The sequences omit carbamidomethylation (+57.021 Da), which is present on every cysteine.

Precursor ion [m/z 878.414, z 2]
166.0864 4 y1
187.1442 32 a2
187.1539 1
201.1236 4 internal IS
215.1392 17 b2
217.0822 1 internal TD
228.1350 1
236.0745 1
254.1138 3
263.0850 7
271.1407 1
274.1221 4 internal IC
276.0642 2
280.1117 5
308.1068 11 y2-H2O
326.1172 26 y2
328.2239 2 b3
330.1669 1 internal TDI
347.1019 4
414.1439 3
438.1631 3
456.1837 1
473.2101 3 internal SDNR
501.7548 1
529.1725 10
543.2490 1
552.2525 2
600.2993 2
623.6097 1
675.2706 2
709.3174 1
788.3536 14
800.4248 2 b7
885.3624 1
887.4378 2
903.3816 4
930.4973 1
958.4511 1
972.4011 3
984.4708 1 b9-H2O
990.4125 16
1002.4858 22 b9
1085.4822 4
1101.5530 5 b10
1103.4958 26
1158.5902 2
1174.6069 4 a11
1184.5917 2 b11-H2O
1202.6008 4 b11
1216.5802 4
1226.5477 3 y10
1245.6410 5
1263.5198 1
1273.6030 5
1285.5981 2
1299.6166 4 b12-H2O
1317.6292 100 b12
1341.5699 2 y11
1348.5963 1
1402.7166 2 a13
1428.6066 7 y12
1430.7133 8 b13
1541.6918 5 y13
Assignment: TIISDNRSDVTDICF
Est. probability: 0.99
PTMs: only the fixed ones | Calculated mass: 1754.8145 Da | Bonds covered: 11 of 14 | Organism: Caenorhabditis elegans | Specificity: one end was not made by the enzyme | Residues whose order the peaks leave open: T1-I2, N6-R7, S8-D9

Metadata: Species: Caenorhabditis elegans. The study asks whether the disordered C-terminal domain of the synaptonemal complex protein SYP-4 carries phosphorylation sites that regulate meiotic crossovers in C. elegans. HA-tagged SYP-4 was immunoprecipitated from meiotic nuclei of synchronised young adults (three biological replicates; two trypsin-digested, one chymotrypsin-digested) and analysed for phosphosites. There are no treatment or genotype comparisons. The sample: strain: syp-4::ha(ie29); gfp::cosa-1(meIs8); genotype: HA-tagged SYP-4, GFP-tagged COSA-1; material: meiotic nuclei from germline; time: young adult (48 hours after L1); medium: peptone-enriched nematode growth medium with E. coli OP50; treatment: bait: anti-HA antibody (SYP-4::HA); extract: anti-HA immunoprecipitation, in-gel digestion. Enzyme: chymotrypsin.